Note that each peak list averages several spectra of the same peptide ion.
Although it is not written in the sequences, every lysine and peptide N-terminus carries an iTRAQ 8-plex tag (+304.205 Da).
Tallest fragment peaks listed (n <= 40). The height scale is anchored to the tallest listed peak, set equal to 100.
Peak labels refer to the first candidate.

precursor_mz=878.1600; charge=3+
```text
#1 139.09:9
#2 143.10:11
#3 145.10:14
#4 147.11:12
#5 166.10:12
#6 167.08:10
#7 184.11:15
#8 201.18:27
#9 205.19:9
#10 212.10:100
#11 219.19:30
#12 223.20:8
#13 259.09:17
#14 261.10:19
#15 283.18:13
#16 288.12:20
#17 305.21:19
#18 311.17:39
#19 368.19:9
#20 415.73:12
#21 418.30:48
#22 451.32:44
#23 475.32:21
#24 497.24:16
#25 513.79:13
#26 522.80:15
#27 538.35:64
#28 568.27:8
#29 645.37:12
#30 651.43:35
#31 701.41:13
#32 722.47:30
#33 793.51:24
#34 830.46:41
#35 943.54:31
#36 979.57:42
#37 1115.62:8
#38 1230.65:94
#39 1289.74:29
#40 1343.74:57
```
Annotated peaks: int PN-28 (184.11); int PN (212.10); int EE (259.09); int TAD (288.12); whole tag (305.21); int PNV (311.17); int PNVG (368.19); b1 (418.30); y1 (451.32); b2 (475.32); int PNVGE (497.24); y2 (538.35); int PNVGEA (568.27); y10^2+ (645.37); y3 (651.43); b4 (701.41); y4 (722.47); y5 (793.51); b5 (830.46); b6 (943.54); y7 (979.57); b8 (1115.62); b9 (1230.65); y10 (1289.74); b10 (1343.74)
Best hit: LGPEEITADIPNVGEAALSK
Confidence in the match: firm, 99%
From protein: DNA-directed RNA polymerase subunit beta (rpoB, P0A8V2) | Species: Escherichia coli

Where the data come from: The sample under study is from Escherichia coli. For these spectra the fragmentation method was HCD.